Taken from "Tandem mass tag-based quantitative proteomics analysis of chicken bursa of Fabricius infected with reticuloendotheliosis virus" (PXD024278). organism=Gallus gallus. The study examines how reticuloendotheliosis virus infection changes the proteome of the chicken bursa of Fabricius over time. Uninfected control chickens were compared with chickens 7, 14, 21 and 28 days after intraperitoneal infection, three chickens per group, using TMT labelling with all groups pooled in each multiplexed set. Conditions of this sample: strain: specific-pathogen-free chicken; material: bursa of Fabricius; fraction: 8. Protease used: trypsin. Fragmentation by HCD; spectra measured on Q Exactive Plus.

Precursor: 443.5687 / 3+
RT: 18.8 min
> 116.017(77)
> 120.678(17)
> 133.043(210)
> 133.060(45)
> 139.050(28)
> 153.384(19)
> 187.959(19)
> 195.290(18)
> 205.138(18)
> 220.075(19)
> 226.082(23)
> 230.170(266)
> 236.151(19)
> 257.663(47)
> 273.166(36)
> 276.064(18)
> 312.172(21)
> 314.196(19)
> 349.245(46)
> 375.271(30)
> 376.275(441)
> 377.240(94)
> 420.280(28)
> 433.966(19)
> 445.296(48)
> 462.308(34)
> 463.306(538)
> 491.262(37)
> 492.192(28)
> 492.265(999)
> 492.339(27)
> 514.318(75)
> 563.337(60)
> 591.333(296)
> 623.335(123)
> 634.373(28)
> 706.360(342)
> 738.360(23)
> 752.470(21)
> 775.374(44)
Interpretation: (+229.16)-FDVDC(+57.02)SK(+229.16)
Estimated probability: 0.99
Modifications: a TMT 6/10/11-plex tag on the N-terminus, carbamidomethylation on C5 and a TMT 6/10/11-plex tag on K7
Molecular formula: C52[13C]8H95N11[15N]2O18S
Mass error: -0.4 ppm
Backbone bonds with an ion: 6 of 6
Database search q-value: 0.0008
Observed mass: 1327.684 Da
Order not shown by the fragments: none
Identified fragments: C(cam) immonium (133.043) | intact tag (230.170) | int. DC(+57.02) (276.064) | y3(2+) (312.172) | a1 (349.245) | y1 (376.275) | b1 (377.240) | y2-18 (445.296) | y2 (463.306) | b2 (492.265) | a3 (563.337) | b3 (591.333) | y3 (623.335) | b4 (706.360) | y4 (738.360)